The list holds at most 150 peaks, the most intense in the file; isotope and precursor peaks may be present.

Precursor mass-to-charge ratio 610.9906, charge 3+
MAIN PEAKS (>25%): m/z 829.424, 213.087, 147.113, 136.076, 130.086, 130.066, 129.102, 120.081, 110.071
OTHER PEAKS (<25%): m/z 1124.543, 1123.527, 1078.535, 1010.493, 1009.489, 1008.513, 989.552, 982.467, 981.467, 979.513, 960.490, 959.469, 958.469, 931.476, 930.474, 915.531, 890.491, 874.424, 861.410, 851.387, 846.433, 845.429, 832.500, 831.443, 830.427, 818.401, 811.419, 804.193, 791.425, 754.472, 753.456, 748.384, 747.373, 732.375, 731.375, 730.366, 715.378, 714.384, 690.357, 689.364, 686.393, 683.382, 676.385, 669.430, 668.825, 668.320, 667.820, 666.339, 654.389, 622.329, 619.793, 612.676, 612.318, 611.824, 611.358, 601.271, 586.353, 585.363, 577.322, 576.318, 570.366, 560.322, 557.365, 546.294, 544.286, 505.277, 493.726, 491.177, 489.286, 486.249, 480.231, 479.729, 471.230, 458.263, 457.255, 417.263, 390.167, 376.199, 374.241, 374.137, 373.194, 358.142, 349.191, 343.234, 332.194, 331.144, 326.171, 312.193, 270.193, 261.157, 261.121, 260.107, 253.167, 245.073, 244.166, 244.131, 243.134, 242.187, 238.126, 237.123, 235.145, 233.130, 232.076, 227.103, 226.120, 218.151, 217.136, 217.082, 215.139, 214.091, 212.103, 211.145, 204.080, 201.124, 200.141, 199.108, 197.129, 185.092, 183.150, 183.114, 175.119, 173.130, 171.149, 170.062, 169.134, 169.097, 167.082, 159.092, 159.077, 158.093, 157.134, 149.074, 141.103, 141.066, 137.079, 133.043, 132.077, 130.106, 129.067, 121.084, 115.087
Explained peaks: 136.076 (immonium Y), 175.119 (y1), 753.456 (b7), 818.401 (y7), 689.364 (y6), 981.467 (y8), 560.322 (y5), 832.500 (b8-H2O), 1078.535 (y9), 489.286 (y4), 654.389 (b6), 376.199 (y3), 137.079 (immonium Y M+1), 158.093 (y1-NH3), 211.145 (b4-NH3^2), 982.467 (y8 M+1)
Top hit: KPLVESVPYEEALSNR, 90%
Monoisotopic mass: 1829.9523 Da; Mass error: -1.3 ppm; Intensity explained: 11%; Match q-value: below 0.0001; Neutral mass: 1829.950 Da; Order not shown by the fragments: K1-S6, S14-N15
Apparently also in the isolation window: LRFPAEDEFPDLSAHNNHMAK (4+), giving 147.113 (y1), 218.151 (y2), 270.193 (b2), 349.191 (y3), 417.263 (b3), 829.424 (b7), 958.469 (b8)

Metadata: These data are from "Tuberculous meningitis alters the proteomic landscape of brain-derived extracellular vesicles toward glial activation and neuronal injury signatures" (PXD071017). Organism(s): Oryctolagus cuniculus. Recorded for this sample: material: brain-derived extracellular vesicles. The digesting enzyme was trypsin. Run on Orbitrap Exploris 240.